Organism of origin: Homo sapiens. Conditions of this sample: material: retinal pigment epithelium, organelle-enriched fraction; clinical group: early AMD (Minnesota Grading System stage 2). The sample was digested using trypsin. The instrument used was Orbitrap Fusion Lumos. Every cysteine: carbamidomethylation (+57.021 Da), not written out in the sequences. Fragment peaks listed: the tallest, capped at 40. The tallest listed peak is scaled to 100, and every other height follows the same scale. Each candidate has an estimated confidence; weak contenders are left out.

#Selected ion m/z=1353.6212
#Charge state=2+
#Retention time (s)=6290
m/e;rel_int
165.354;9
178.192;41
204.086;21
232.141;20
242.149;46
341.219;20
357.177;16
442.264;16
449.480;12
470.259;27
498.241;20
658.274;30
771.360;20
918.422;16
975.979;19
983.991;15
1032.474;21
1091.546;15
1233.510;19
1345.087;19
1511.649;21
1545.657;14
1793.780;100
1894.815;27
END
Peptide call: GIAVEVQDTPNACATFNFLCHEGR (confidence 99%)
Modified residues: only the fixed ones; Elemental formula: C115H176N34O38S2; Calculated mass: 2705.2326 Da; Error: -1.8 ppm; Explained intensity: 72%; Cleavages seen: 12 of 23; Measured neutral mass: 2705.228 Da
Assigned peaks: 232.141 y2; 242.149 b3; 341.219 b4; 357.177 internal EVQ; 442.264 a5; 470.259 b5; 498.241 y4; 658.274 y5; 771.360 y6; 918.422 y7; 1032.474 y8; 1345.087 prec-NH3^2; 1511.649 y12; 1793.780 y15; 1894.815 y16